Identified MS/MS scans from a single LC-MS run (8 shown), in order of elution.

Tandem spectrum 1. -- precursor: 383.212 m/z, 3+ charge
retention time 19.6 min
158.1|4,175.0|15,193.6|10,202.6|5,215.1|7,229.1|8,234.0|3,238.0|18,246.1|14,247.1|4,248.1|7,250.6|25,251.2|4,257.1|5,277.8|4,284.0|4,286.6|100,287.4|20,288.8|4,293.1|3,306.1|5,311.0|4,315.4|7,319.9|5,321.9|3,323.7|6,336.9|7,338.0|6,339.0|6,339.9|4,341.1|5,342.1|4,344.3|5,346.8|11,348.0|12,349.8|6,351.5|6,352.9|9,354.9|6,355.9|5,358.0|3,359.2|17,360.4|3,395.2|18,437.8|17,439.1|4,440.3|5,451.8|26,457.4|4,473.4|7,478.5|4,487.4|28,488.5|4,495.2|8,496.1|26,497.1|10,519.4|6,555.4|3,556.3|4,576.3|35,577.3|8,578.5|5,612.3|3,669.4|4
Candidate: [TMT6plex]-RADGC[Carbamidomethyl]LAR - 99%
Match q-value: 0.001
Residues whose order the peaks leave open: none
Marked peaks:
158.1|4 (none),175.0|15 (y_1),193.6|10 (b_1^2),202.6|5 (none),215.1|7 (none),229.1|8 (none),234.0|3 (none),238.0|18 (none),246.1|14 (y_2),247.1|4 (none),248.1|7 (none),250.6|25 (none),251.2|4 (none),257.1|5 (none),277.8|4 (none),284.0|4 (none),286.6|100 (b_3^2),287.4|20 (none),288.8|4 (none),293.1|3 (none),306.1|5 (none),311.0|4 (none),315.4|7 (none),319.9|5 (none),321.9|3 (none),323.7|6 (none),336.9|7 (none),338.0|6 (none),339.0|6 (none),339.9|4 (none),341.1|5 (none),342.1|4 (none),344.3|5 (none),346.8|11 (none),348.0|12 (none),349.8|6 (none),351.5|6 (none),352.9|9 (none),354.9|6 (none),355.9|5 (none),358.0|3 (none),359.2|17 (y_3),360.4|3 (y_3 iso1),395.2|18 (b_5^2),437.8|17 (none),439.1|4 (none),440.3|5 (none),451.8|26 (b_6^2),457.4|4 (b_2),473.4|7 (none),478.5|4 (none),487.4|28 (b_7^2),488.5|4 (none),495.2|8 (none),496.1|26 (none),497.1|10 (none),519.4|6 (y_4),555.4|3 (none),556.3|4 (none),576.3|35 (y_5),577.3|8 (y_5 iso1),578.5|5 (none),612.3|3 (none),669.4|4 (none)

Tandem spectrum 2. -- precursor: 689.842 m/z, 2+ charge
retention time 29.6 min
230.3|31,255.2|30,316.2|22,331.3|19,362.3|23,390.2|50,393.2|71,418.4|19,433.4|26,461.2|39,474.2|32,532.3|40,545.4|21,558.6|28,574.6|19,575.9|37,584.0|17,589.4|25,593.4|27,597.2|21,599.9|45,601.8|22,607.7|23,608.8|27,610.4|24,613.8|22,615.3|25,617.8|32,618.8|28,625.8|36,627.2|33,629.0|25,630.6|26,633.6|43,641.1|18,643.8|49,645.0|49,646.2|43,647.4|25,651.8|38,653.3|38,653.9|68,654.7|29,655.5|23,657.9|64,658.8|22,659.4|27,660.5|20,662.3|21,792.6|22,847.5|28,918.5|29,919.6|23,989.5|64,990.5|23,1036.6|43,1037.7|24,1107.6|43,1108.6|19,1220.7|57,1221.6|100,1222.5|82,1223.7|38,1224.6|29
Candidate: [TMT6plex]-C[Carbamidomethyl]AATC[Carbamidomethyl]TAAAPR - 99%
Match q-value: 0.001
Residues whose order the peaks leave open: T4-A8, P10-R11
Marked peaks:
230.3|31 (none),255.2|30 (y_2-NH3),316.2|22 (none),331.3|19 (none),362.3|23 (a_1),390.2|50 (b_1),393.2|71 (none),418.4|19 (none),433.4|26 (none),461.2|39 (b_2),474.2|32 (none),532.3|40 (b_3),545.4|21 (none),558.6|28 (none),574.6|19 (none),575.9|37 (none),584.0|17 (none),589.4|25 (none),593.4|27 (none),597.2|21 (none),599.9|45 (none),601.8|22 (none),607.7|23 (none),608.8|27 (none),610.4|24 (none),613.8|22 (none),615.3|25 (b_4-H2O),617.8|32 (none),618.8|28 (none),625.8|36 (none),627.2|33 (none),629.0|25 (none),630.6|26 (none),633.6|43 (none),641.1|18 (none),643.8|49 (none),645.0|49 (none),646.2|43 (none),647.4|25 (none),651.8|38 (none),653.3|38 (none),653.9|68 (none),654.7|29 (none),655.5|23 (none),657.9|64 (none),658.8|22 (none),659.4|27 (none),660.5|20 (none),662.3|21 (none),792.6|22 (none),847.5|28 (y_8),918.5|29 (y_9),919.6|23 (none),989.5|64 (y_10),990.5|23 (y_10 iso1),1036.6|43 (b_8),1037.7|24 (b_8 iso1),1107.6|43 (b_9),1108.6|19 (b_9 iso1),1220.7|57 (none),1221.6|100 (none),1222.5|82 (none),1223.7|38 (none),1224.6|29 (none)

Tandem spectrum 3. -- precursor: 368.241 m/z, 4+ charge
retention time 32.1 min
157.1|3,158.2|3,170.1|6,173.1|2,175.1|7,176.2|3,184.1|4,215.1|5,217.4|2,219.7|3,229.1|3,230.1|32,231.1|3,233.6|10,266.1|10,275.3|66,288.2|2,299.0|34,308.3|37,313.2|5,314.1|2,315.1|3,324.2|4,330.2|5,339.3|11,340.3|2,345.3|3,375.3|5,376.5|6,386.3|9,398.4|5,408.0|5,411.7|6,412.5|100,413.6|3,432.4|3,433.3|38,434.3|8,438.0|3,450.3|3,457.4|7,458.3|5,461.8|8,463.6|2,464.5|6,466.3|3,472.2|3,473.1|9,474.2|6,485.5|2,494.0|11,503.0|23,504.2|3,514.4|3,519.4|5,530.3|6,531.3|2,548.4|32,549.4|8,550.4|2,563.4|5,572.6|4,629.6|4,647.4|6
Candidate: [TMT6plex]-HVK[TMT6plex]VDGK[TMT6plex] - 99%
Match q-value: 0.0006
Residues whose order the peaks leave open: H1-V2, G6-K7
Marked peaks:
157.1|3 (none),158.2|3 (none),170.1|6 (none),173.1|2 (none),175.1|7 (none),176.2|3 (none),184.1|4 (none),215.1|5 (none),217.4|2 (none),219.7|3 (none),229.1|3 (none),230.1|32 (none),231.1|3 (none),233.6|10 (b_2^2),266.1|10 (none),275.3|66 (none),288.2|2 (none),299.0|34 (none),308.3|37 (b_4^3),313.2|5 (none),314.1|2 (none),315.1|3 (none),324.2|4 (none),330.2|5 (none),339.3|11 (a_1),340.3|2 (none),345.3|3 (none),375.3|5 (none),376.5|6 (none),386.3|9 (none),398.4|5 (none),408.0|5 (none),411.7|6 (none),412.5|100 (b_3^2),413.6|3 (none),432.4|3 (none),433.3|38 (y_2),434.3|8 (y_2 iso1),438.0|3 (none),450.3|3 (none),457.4|7 (none),458.3|5 (none),461.8|8 (none),463.6|2 (none),464.5|6 (none),466.3|3 (b_2),472.2|3 (none),473.1|9 (none),474.2|6 (none),485.5|2 (none),494.0|11 (y_5-H2O^2),503.0|23 (y_5^2),504.2|3 (none),514.4|3 (none),519.4|5 (none),530.3|6 (none),531.3|2 (none),548.4|32 (y_3),549.4|8 (y_3 iso1),550.4|2 (none),563.4|5 (none),572.6|4 (none),629.6|4 (none),647.4|6 (y_4)

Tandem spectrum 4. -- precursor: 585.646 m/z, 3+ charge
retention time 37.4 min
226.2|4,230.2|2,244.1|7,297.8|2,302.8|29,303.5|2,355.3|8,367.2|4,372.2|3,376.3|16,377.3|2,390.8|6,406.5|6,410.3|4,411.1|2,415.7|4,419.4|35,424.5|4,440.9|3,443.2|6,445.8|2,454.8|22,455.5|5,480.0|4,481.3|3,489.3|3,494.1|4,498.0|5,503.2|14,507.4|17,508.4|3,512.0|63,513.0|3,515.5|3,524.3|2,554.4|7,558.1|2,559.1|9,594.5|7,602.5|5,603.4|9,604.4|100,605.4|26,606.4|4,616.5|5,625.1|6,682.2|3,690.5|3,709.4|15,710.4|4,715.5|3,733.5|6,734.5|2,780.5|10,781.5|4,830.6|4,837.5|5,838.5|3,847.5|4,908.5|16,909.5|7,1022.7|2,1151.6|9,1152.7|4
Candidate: [TMT6plex]-HNLDAGANEPMK[TMT6plex] - 99%
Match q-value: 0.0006
Residues whose order the peaks leave open: H1-N2
Marked peaks:
226.2|4 (none),230.2|2 (none),244.1|7 (none),297.8|2 (b_3^2),302.8|29 (y_3^2),303.5|2 (none),355.3|8 (b_4^2),367.2|4 (none),372.2|3 (none),376.3|16 (y_1),377.3|2 (y_1 iso1),390.8|6 (b_5^2),406.5|6 (none),410.3|4 (none),411.1|2 (none),415.7|4 (none),419.4|35 (b_6^2),424.5|4 (none),440.9|3 (none),443.2|6 (none),445.8|2 (none),454.8|22 (b_7^2),455.5|5 (none),480.0|4 (none),481.3|3 (b_2),489.3|3 (y_2-H2O),494.1|4 (none),498.0|5 (none),503.2|14 (b_8-H2O^2 or b_8-NH3^2),507.4|17 (y_2),508.4|3 (y_2 iso1),512.0|63 (b_8^2),513.0|3 (none),515.5|3 (none),524.3|2 (none),554.4|7 (none),558.1|2 (none),559.1|9 (none),594.5|7 (b_3),602.5|5 (none),603.4|9 (none),604.4|100 (y_3),605.4|26 (y_3 iso1),606.4|4 (none),616.5|5 (none),625.1|6 (b_10^2),682.2|3 (none),690.5|3 (b_11^2),709.4|15 (b_4),710.4|4 (b_4 iso1),715.5|3 (y_4-H2O),733.5|6 (y_4),734.5|2 (y_4 iso1),780.5|10 (b_5),781.5|4 (b_5 iso1),830.6|4 (none),837.5|5 (b_6),838.5|3 (b_6 iso1),847.5|4 (y_5),908.5|16 (b_7),909.5|7 (b_7 iso1),1022.7|2 (b_8),1151.6|9 (b_9),1152.7|4 (b_9 iso1)

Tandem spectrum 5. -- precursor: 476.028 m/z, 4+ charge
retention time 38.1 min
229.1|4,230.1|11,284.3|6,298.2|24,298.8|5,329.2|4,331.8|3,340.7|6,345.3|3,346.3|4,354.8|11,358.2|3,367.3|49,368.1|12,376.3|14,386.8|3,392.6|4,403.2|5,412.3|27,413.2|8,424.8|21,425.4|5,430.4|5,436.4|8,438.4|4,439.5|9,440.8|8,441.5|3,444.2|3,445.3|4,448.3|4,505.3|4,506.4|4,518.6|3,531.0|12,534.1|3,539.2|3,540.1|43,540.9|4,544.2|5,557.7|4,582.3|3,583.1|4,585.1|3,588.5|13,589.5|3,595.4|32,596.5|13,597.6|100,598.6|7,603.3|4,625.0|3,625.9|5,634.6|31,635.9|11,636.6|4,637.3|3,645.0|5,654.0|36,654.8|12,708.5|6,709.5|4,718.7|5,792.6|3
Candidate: [TMT6plex]-HVEIDETDK[TMT6plex]K[TMT6plex] - 99%
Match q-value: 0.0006
Residues whose order the peaks leave open: V2-E3, E6-T7, D8-K9
Marked peaks:
229.1|4 (none),230.1|11 (none),284.3|6 (none),298.2|24 (b_3^2),298.8|5 (none),329.2|4 (none),331.8|3 (none),340.7|6 (none),345.3|3 (none),346.3|4 (none),354.8|11 (b_4^2),358.2|3 (none),367.3|49 (b_1),368.1|12 (b_1 iso1),376.3|14 (y_1),386.8|3 (none),392.6|4 (none),403.2|5 (none),412.3|27 (b_5^2),413.2|8 (none),424.8|21 (y_3^2),425.4|5 (none),430.4|5 (none),436.4|8 (y_7^3),438.4|4 (none),439.5|9 (none),440.8|8 (none),441.5|3 (none),444.2|3 (none),445.3|4 (none),448.3|4 (none),505.3|4 (none),506.4|4 (none),518.6|3 (none),531.0|12 (y_5-H2O^2),534.1|3 (none),539.2|3 (none),540.1|43 (y_5^2),540.9|4 (none),544.2|5 (none),557.7|4 (none),582.3|3 (none),583.1|4 (none),585.1|3 (none),588.5|13 (y_6-H2O^2),589.5|3 (none),595.4|32 (b_3),596.5|13 (b_3 iso1),597.6|100 (y_6^2),598.6|7 (none),603.3|4 (none),625.0|3 (none),625.9|5 (none),634.6|31 (none),635.9|11 (none),636.6|4 (none),637.3|3 (none),645.0|5 (none),654.0|36 (y_7^2),654.8|12 (none),708.5|6 (b_4),709.5|4 (none),718.7|5 (none),792.6|3 (none)

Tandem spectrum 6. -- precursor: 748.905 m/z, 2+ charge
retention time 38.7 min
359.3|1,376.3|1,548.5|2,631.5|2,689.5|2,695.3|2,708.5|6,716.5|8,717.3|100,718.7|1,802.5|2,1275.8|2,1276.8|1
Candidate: [TMT6plex]-ESNELM[Oxidation]ATK[TMT6plex] - 90%
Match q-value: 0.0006
Residues whose order the peaks leave open: E1-E4, A7-T8
Marked peaks:
359.3|1 (none),376.3|1 (y_1),548.5|2 (y_3),631.5|2 (none),689.5|2 (b_4),695.3|2 (none),708.5|6 (none),716.5|8 (none),717.3|100 (none),718.7|1 (none),802.5|2 (b_5),1275.8|2 (none),1276.8|1 (none)

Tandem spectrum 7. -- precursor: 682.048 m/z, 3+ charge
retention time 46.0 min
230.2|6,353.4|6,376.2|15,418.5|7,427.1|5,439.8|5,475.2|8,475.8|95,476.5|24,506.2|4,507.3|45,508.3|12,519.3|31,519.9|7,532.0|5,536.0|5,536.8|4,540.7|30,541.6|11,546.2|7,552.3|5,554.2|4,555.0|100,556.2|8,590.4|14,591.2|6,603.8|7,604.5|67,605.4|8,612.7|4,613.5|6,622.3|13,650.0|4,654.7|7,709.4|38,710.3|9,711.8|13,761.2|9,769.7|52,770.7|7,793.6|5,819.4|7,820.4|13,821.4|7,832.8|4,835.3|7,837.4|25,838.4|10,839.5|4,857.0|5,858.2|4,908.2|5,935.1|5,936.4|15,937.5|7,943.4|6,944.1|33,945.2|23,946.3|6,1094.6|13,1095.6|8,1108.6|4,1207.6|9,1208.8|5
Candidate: [TMT6plex]-K[TMT6plex]FTDSAVQSDMK[TMT6plex] - 99%
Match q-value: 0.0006
Residues whose order the peaks leave open: K1-D4
Marked peaks:
230.2|6 (none),353.4|6 (none),376.2|15 (y_1),418.5|7 (none),427.1|5 (none),439.8|5 (none),475.2|8 (none),475.8|95 (b_4^2),476.5|24 (none),506.2|4 (none),507.3|45 (y_2),508.3|12 (y_2 iso1),519.3|31 (b_5^2),519.9|7 (none),532.0|5 (none),536.0|5 (none),536.8|4 (none),540.7|30 (none),541.6|11 (none),546.2|7 (none),552.3|5 (none),554.2|4 (none),555.0|100 (b_6^2),556.2|8 (none),590.4|14 (none),591.2|6 (none),603.8|7 (none),604.5|67 (b_7^2),605.4|8 (none),612.7|4 (none),613.5|6 (none),622.3|13 (y_3),650.0|4 (none),654.7|7 (none),709.4|38 (y_4),710.3|9 (y_4 iso1),711.8|13 (b_9^2),761.2|9 (none),769.7|52 (b_10^2),770.7|7 (none),793.6|5 (none),819.4|7 (y_5-H2O),820.4|13 (y_5-NH3),821.4|7 (y_5-NH3 iso1),832.8|4 (none),835.3|7 (none),837.4|25 (y_5),838.4|10 (y_5 iso1),839.5|4 (none),857.0|5 (none),858.2|4 (none),908.2|5 (none),935.1|5 (none),936.4|15 (y_6),937.5|7 (y_6 iso1),943.4|6 (none),944.1|33 (none),945.2|23 (none),946.3|6 (none),1094.6|13 (y_8),1095.6|8 (y_8 iso1),1108.6|4 (b_6),1207.6|9 (b_7),1208.8|5 (b_7 iso1)

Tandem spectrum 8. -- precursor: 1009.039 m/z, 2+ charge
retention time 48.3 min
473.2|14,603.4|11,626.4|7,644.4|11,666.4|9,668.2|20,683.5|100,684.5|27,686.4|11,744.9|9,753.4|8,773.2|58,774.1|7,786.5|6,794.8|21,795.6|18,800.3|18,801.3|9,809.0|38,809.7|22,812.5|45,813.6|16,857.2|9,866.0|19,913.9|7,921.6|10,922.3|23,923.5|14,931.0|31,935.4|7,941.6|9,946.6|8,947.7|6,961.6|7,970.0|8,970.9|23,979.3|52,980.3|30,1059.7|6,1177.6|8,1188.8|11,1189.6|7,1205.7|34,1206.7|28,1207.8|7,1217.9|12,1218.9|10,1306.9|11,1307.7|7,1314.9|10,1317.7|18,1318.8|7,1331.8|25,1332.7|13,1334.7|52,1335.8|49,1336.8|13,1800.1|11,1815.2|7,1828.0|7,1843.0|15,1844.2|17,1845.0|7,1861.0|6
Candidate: [TMT6plex]-NEGRNYIEEGPQILR - 99%
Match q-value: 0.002
Residues whose order the peaks leave open: N1-E2, G3-R4, Y6-I7, P11-Q12
Marked peaks:
473.2|14 (b_2),603.4|11 (b_8^2),626.4|7 (y_5),644.4|11 (none),666.4|9 (y_6-NH3 or y_11^2),668.2|20 (b_9^2),683.5|100 (y_6),684.5|27 (y_6 iso1),686.4|11 (b_4),744.9|9 (b_11^2 or y_12^2),753.4|8 (none),773.2|58 (y_13^2),774.1|7 (none),786.5|6 (none),794.8|21 (none),795.6|18 (none),800.3|18 (none),801.3|9 (none),809.0|38 (b_12^2),809.7|22 (none),812.5|45 (y_7),813.6|16 (y_7 iso1),857.2|9 (none),866.0|19 (none),913.9|7 (none),921.6|10 (none),922.3|23 (b_14^2),923.5|14 (none),931.0|31 (none),935.4|7 (a_6),941.6|9 (y_8),946.6|8 (b_6-NH3),947.7|6 (b_6-NH3 iso1),961.6|7 (none),970.0|8 (none),970.9|23 (none),979.3|52 (none),980.3|30 (none),1059.7|6 (b_7-NH3),1177.6|8 (a_8),1188.8|11 (none),1189.6|7 (none),1205.7|34 (b_8),1206.7|28 (b_8 iso1),1207.8|7 (none),1217.9|12 (y_10),1218.9|10 (y_10 iso1),1306.9|11 (none),1307.7|7 (none),1314.9|10 (none),1317.7|18 (b_9-NH3),1318.8|7 (b_9-NH3 iso1),1331.8|25 (y_11),1332.7|13 (y_11 iso1),1334.7|52 (b_9),1335.8|49 (b_9 iso1),1336.8|13 (none),1800.1|11 (none),1815.2|7 (none),1828.0|7 (none),1843.0|15 (b_14),1844.2|17 (b_14 iso1),1845.0|7 (none),1861.0|6 (none)

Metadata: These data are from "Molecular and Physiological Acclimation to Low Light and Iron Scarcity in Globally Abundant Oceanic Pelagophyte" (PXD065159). The sample was prepared from Pelagomonas calceolata. The sample: strain: CCMP1756; material: cells; medium: Aquil synthetic seawater; mixed conditions: iron replete, deplete and resupply at high and low light, day and night, plus pooled reference; fraction: 4. The peptides result from digestion with trypsin. Acquisition details: instrument LTQ Orbitrap Velos, fragmentation CID. Low-resolution MS/MS; allow 0.5 m/z on fragment masses.